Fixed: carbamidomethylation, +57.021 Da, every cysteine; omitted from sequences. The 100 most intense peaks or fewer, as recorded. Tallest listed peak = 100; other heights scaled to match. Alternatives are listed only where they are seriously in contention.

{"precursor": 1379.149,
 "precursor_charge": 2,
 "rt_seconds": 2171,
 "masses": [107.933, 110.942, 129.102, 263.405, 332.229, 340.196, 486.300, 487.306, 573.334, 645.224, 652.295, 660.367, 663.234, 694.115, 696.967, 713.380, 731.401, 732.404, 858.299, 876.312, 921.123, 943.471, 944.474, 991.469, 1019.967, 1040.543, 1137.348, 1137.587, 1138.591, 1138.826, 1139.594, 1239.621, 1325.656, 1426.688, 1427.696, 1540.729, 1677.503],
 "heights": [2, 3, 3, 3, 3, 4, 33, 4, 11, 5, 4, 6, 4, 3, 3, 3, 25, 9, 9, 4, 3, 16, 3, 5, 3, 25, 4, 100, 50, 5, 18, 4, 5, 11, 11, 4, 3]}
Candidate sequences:
1) GSSPSSCGSSPLNITSTPPPDASSPGGKK	probable, 90%
Molecular formula: C113H185N33O45S
Intensity explained: 86%
Bonds covered: 11 of 28
Species: Homo sapiens
Observed mass: 2756.283 Da
Ions assigned: 332.23 [y3+], 486.30 [y5+], 573.33 [y6+], 660.37 [y7+], 731.40 [y8+], 943.47 [y10+], 1040.54 [y11+], 1137.59 [y12+], 1325.66 [y14+], 1426.69 [y15+], 663.23 [b7+], 129.10 [y1-H2O+], 713.38 [y8-H2O+], 645.22 [b7-H2O+], 876.31 [b10-H2O+], 340.20 [internal-PGGK], 487.31 [y5+ M+1], 732.40 [y8+ M+1], 944.47 [y10+ M+1], 1138.59 [y12+ M+1], 1139.59 [y12+ M+2], 1427.70 [y15+ M+1]

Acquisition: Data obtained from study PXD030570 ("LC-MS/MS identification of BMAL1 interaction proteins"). The sample was sourced from Homo sapiens. Enzyme used for proteolysis: trypsin. Note that the data were acquired on Q Exactive with HCD fragmentation.